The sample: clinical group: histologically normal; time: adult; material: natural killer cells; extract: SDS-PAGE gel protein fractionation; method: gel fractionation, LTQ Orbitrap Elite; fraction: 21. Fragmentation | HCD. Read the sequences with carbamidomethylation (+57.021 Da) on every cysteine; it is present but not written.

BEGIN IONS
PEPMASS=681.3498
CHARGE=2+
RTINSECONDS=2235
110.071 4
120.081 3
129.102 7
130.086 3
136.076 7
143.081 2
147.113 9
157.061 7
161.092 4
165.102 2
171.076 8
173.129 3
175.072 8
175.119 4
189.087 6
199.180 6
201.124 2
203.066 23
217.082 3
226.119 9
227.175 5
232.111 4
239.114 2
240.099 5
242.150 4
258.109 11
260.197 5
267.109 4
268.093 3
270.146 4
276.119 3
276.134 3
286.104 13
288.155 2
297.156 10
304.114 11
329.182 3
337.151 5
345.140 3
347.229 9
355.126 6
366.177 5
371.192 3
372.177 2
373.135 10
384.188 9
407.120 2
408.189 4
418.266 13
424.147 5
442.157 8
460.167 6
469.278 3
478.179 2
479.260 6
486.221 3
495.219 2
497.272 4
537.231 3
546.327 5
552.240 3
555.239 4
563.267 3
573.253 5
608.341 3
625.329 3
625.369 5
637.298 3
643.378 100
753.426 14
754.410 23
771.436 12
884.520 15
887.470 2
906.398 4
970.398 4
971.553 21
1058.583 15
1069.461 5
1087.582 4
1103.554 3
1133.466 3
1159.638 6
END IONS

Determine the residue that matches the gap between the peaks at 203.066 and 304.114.
Delta = 101.048; match: threonine (T) (residue mass 101.048).

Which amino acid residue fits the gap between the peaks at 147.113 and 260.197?
The gap comes to 113.084. The residue that fits is leucine or isoleucine (L/I), residue mass 113.084.

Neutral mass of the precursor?
Take the m/z, subtract 1.00728, multiply what remains by 2, and you get 1360.685 Da.

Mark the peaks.
y6	643.378
b2	203.066
y7-NH3	754.410
y9	971.553
y10	1058.583
y8	884.520
y7-H2O	753.426
y4	418.266
b3-H2O	286.104
y7	771.436
b3	304.114
b4-H2O	373.135
internal PQA	297.156
internal PQAS	384.188
y3	347.229
internal QP	226.119
y1	147.113
a2	175.072
internal TS-H2O	171.076
y1-H2O	129.102
b5-H2O	460.167
y11	1159.638
internal TS	189.087
y2	260.197
y6-H2O	625.369
b6-H2O	573.253
y5	546.327
internal LQ	242.150
internal PQASL	497.272
internal SSL-H2O	270.146
internal TS-CO	161.092
internal SLQ	329.182
y1-NH3	130.086
internal SL-CO	173.129
internal DT	217.082
a3	276.119
b5	478.179
internal SL	201.124
internal SSL	288.155

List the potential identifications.
SDTSSLQPQASLK (99%)

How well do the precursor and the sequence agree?
The calculated value is m/z 681.3490, and the resulting error is +1.2 ppm.

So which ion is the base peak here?
The peak at m/z 643.378 is y6: the last 6 residues (PQASLK), charge 1+.